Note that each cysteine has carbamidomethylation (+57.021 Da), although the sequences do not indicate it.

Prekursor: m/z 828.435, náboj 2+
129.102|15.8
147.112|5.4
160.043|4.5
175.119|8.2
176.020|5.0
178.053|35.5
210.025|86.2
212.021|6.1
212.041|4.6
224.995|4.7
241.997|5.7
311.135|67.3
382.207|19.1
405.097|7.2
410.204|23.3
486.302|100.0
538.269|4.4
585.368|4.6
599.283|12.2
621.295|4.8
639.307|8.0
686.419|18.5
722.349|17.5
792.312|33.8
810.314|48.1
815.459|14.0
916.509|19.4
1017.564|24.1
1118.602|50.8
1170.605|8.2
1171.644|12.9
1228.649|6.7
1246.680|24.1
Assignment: (pyro)-QAQVQTTTETVPITR
Chance of being right: 0.99
Mods: cyclisation to pyroglutamate on the N-terminus
Elemental formula: C70H118N20O26
Monoisotopic mass: 1654.8526 Da
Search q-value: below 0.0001
Source protein: Protein 4.1 homolog (cora, Q9V8R9)
Protein positions: 1365-1379
Species: Drosophila melanogaster
Neutral mass: 1654.855 Da
Order taken from the database: Q1-Q3, P12-T14
Peak annotations: y1 = 175.119, b3 = 311.135, a4 = 382.207, b4 = 410.204, y4 = 486.302, b5 = 538.269, y5 = 585.368, b6-H2O = 621.295, b6 = 639.307, y6 = 686.419, b7-H2O = 722.349, y7 = 815.459, y8 = 916.509, y9 = 1017.564, y10 = 1118.602, y11-H2O = 1228.649, y11 = 1246.680

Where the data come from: Taxon: Drosophila melanogaster. The digesting enzyme was trypsin. The mass spectrometer was Q Exactive.